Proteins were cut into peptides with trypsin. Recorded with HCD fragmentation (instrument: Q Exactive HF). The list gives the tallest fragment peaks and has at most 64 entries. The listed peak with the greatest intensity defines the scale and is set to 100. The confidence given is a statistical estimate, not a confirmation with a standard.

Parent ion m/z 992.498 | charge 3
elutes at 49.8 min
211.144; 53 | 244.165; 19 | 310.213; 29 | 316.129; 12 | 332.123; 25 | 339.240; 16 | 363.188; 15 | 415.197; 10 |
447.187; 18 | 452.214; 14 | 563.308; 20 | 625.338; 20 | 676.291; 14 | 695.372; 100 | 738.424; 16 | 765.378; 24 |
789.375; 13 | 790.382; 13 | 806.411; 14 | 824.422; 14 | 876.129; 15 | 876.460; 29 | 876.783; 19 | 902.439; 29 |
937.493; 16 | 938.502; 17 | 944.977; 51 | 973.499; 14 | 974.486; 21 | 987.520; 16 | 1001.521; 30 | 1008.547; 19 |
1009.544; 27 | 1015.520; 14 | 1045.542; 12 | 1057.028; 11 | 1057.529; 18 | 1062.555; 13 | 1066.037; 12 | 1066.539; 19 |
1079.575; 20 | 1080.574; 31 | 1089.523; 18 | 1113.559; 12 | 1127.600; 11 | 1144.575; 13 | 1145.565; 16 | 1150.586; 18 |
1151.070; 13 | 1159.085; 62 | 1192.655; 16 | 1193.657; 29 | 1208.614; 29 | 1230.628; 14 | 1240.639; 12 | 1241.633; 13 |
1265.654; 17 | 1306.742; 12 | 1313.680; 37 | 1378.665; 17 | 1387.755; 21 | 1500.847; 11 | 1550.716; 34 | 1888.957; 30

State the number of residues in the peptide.
The peptide has 25 residues.

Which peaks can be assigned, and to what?
y3 at 363.188 | y5 at 563.308 | y6 at 765.378 | y7 at 902.439 | y8 at 1015.520 | y9 at 1144.575 | y11 at 1378.665 | y13 at 1550.716 | y16 at 1888.957 | y16++ at 944.977 | y17++ at 1001.521 | y18++ at 1066.037 | y19++ at 1159.085 | y20++ at 1208.614 | y22++ at 1313.680 | y22+++ at 876.129 | b4 at 447.187 | y18-H2O++ at 1057.028 | y18-NH3++ at 1057.529 | b3-H2O at 332.123 | int(PLV) at 310.213 | int(PLK) at 339.240 | int(VWE) at 415.197 | int(PLVWE) at 625.338 | int(PLVWEL) at 738.424 | y22+++ isotope at 876.460 | y18++ isotope at 1066.539

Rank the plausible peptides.
DSFPLVWELPLKGDSFELHW[Oxidation]SITDK
Match confidence: probable, 90%